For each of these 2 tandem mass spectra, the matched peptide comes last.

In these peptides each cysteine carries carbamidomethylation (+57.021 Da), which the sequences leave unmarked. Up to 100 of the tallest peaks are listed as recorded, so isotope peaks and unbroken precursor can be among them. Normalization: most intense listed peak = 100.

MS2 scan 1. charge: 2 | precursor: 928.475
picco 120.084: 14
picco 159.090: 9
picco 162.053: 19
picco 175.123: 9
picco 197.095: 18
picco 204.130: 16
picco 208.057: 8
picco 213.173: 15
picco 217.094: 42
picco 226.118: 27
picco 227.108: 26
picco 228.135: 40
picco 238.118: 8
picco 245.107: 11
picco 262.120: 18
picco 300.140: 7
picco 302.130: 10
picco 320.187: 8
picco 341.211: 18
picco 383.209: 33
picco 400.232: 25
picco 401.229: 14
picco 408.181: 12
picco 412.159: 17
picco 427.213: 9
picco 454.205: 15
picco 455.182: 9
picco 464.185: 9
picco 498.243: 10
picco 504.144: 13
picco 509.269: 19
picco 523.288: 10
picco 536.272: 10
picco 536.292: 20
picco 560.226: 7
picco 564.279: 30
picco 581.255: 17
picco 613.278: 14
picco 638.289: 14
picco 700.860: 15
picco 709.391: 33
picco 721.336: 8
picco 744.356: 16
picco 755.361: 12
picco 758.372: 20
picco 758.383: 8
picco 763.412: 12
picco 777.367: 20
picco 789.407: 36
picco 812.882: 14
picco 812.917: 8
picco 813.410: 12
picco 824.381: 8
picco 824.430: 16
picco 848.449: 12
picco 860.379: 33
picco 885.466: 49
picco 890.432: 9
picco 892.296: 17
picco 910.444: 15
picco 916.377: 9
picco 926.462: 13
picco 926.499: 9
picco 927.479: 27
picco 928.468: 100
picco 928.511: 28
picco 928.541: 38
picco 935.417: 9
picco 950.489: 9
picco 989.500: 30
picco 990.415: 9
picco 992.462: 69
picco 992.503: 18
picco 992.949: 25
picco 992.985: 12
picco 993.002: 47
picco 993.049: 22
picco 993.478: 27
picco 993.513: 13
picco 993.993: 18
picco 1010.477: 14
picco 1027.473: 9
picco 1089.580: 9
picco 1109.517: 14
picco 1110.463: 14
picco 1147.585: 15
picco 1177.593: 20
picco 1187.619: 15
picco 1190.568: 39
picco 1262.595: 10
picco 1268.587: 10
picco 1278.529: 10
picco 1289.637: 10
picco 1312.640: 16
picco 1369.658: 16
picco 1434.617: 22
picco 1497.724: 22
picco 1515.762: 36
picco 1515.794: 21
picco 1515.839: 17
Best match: AGVIPESLHQDTVGTFGK (90%)
Formula: C82H130N22O27 | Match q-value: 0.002 | Precursor neutral mass: 1854.935 Da
Annotation: 204.130 y2, 228.135 b3, 341.211 b4, 509.269 y5, 536.272 y10-H2O^2, 700.860 y13-H2O^2, 709.391 y7, 744.356 b15-H2O^2, 758.372 y14^2, 824.430 y8, 935.417 y9-NH3, 1147.585 b11, 1289.637 y12, 1497.724 y14-H2O, 1515.762 y14

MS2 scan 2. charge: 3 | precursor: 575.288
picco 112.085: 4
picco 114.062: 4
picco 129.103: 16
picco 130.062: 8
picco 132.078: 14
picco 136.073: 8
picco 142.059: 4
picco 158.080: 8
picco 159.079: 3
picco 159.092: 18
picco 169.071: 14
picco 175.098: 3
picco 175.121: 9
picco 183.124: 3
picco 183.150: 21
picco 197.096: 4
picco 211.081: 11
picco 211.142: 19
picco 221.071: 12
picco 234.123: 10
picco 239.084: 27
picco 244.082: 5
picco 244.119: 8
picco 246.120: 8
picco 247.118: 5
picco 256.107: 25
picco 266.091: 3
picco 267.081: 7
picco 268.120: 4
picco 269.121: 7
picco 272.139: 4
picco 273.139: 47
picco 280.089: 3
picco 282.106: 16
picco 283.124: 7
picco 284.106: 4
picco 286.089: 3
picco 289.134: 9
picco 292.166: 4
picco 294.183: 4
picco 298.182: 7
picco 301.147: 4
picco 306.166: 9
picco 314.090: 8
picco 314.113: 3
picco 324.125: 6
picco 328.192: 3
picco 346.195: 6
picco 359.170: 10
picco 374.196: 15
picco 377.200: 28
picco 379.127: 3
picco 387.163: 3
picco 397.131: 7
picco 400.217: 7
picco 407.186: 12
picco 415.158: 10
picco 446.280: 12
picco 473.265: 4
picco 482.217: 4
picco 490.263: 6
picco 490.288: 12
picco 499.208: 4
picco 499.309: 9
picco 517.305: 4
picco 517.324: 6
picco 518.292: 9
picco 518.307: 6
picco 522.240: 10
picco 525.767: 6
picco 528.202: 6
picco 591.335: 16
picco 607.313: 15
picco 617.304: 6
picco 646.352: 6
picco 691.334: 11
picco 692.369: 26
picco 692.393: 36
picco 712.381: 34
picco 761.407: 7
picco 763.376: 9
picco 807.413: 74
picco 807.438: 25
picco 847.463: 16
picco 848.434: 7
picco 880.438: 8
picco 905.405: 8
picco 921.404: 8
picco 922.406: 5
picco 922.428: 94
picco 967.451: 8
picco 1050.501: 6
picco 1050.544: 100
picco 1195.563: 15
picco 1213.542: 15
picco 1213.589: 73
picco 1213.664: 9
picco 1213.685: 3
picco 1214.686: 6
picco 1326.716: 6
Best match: NWPIYKDDTTIAMR (99%)
Formula: C77H118N20O23S | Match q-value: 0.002 | Precursor neutral mass: 1722.842 Da
Annotation: 112.085 immonium R-NH3, 136.073 immonium Y, 159.092 immonium W, 175.121 y1, 273.139 a2, 283.124 b2-H2O, 284.106 b2-NH3, 289.134 y2-NH3, 292.166 internal-YK, 306.166 y2, 377.200 y3, 473.265 y4-NH3, 490.288 y4, 525.767 y9^2, 591.335 y5, 607.313 y10^2, 692.369 y6, 712.381 y12^2, 807.413 y7, 905.405 y8-NH3, 922.428 y8, 1050.544 y9, 1195.563 y10-H2O, 1213.589 y10, 1326.716 y11

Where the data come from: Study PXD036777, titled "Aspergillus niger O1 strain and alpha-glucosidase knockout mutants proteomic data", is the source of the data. Species: Aspergillus niger CBS 513.88. The study identifies the α-glucosidases (agdA, agdB) that make non-fermentable transglycosylation sugars in the industrial glucoamylase-producing Aspergillus niger strain O1. Single and double CRISPR knockouts and agdB domain overexpression strains were compared with O1. Culture supernatant secretomes were profiled by label-free LC-MS/MS. Shake-flask fermentation supernatants (2, 4, 6 days) centrifuged, 0.22 µm filtered; proteins separated by SDS-PAGE and in-gel trypsin digested; Eksigent nanoLC with TripleTOF 5600, information-dependent acquisition, label-free. Sample conditions: strain: O1; material: culture supernatant (secretome); medium: fermentation medium (glucose, soybean flour, corn steep liquor); extract: in-gel tryptic digest. Protease for the digest: trypsin. Source instrument: TripleTOF 5600.